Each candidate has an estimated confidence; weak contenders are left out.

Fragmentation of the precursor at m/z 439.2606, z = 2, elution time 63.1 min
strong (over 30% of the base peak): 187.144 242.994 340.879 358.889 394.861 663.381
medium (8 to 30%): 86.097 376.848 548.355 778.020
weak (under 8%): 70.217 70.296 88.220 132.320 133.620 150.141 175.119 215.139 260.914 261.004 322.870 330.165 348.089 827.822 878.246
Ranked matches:
1) TLDILFR (confidence 0.35)
2) TLDLLFR (confidence 0.35)
Identified fragments for the leading candidate:
y1	175.119
y4	548.355
y5	663.381
b2	215.139
b3	330.165
a2	187.144
imm. L/I	86.097

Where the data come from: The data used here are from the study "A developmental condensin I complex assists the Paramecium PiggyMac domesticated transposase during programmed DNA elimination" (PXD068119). Taxon: Paramecium tetraurelia. The digestion used trypsin. Which instrument? timsTOF Pro 2.